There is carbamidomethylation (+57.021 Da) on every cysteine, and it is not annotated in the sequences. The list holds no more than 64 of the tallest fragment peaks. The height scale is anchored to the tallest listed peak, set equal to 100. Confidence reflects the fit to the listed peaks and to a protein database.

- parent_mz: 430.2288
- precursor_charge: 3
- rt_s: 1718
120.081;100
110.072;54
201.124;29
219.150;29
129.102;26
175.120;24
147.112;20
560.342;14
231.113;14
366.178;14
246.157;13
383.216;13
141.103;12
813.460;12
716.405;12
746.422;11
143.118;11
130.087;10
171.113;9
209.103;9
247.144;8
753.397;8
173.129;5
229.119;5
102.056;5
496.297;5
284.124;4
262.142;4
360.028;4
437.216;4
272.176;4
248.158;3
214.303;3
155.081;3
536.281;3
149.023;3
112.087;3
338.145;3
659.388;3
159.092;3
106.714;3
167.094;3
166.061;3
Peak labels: 110.07 = Imm-H | 112.09 = Imm-R-NH3 | 175.12 = y1 | 201.12 = a2 | 229.12 = b2 | 246.16 = y2 | 366.18 = b3 | 383.22 = y3 | 437.22 = b4 | 496.30 = y4 | 536.28 = b5 | 753.40 = y7
Putative IDs:
  DLHAVAADLHAR, 0.99
Modifications: none; Elemental formula: C55H89N19O17; Monoisotopic mass: 1287.6684 Da; Precursor mass error: -3.0 ppm; Backbone bonds with an ion: 8 of 11; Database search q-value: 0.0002; Precursor neutral mass: 1287.665 Da

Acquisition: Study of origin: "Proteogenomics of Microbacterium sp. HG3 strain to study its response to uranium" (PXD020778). Origin (species): Microbacterium sp. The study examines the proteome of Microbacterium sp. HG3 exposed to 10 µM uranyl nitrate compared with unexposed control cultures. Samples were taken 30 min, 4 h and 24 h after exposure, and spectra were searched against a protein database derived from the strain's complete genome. Sample conditions: strain: HG3. Cleaved with trypsin. Instrument | Q Exactive HF.